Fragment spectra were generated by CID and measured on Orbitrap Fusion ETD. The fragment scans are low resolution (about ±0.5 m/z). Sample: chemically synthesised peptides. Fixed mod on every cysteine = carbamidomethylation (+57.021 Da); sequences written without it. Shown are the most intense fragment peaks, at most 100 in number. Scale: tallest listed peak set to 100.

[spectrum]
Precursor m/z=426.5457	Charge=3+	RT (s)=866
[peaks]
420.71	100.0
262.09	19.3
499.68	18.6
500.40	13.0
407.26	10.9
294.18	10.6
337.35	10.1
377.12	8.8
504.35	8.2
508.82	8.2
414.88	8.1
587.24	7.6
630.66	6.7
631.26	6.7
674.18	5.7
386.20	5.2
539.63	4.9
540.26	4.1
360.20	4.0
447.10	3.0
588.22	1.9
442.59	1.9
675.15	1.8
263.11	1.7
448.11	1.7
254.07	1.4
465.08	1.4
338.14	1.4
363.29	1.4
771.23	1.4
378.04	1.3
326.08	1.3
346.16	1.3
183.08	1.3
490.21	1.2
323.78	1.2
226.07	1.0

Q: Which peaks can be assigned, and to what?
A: y_2 +SR at 262.09, y_3 +D at 377.12, y_5 +PL at 587.24, y_5++ at 294.18, y_7++ +PE at 407.26, y_9++ +GH at 504.35, y_10++ +A at 539.63, b_10++ at 508.82, b_5-H2O at 447.10, b_7-NH3 at 674.18, b_7-H2O++ at 337.35, b_10-H2O++ at 499.68, precursor-H2O+++ at 420.71, y_3 M+1 at 378.04, y_5 M+1 at 588.22, b_7-NH3 M+1 at 675.15

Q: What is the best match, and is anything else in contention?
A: QAAGHPEPLDSR (confidence 99%)

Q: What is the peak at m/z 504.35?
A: The signal at m/z 504.35 corresponds to y_9++, namely the last 9 residues (GHPEPLDSR), charge 2+.

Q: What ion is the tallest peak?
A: The ion at m/z 420.71 is precursor-H2O+++, corresponding to the whole peptide after loss of water.